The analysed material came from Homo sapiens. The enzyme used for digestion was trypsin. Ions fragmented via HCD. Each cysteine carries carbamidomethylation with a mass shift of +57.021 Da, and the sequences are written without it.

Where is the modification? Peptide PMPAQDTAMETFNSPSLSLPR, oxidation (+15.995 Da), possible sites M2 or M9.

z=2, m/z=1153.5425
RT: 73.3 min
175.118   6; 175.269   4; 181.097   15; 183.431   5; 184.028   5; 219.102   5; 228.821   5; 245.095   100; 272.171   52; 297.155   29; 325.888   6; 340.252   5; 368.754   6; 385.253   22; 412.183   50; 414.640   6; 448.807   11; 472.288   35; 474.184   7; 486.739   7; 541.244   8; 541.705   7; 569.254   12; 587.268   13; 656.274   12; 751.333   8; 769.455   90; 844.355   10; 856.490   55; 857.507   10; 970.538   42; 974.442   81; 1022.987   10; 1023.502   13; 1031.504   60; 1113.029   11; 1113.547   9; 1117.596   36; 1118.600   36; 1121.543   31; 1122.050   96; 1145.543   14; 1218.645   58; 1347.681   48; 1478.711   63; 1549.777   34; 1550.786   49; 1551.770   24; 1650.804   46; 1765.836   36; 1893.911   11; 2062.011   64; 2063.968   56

Ion evidence (b2 at 245.095, y13 at 1478.711 and y19 at 2062.011) fits M2, not M9. Site: M2. Peptide: PM[Oxidation]PAQDTAMETFNSPSLSLPR.

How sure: high
Fragment ions: 175.118: y1 | 181.097: b2-CH4SO | 245.095: b2 | 272.171: y2 | 297.155: internal-PAQ | 385.253: y3 | 412.183: internal-PAQD | 472.288: y4 | 541.244: b5 | 656.274: b6 | 769.455: y7 | 856.490: y8 | 970.538: y9 | 974.442: y18-NH3++ | 1022.987: y19-NH3++ | 1031.504: y19++ | 1117.596: y10 | 1118.600: y10 iso1 | 1121.543: parent-CH4SO++ | 1218.645: y11 | 1347.681: y12 | 1478.711: y13 | 1549.777: y14 | 1550.786: y14 iso1 | 1650.804: y15 | 1765.836: y16 | 1893.911: y17 | 2062.011: y19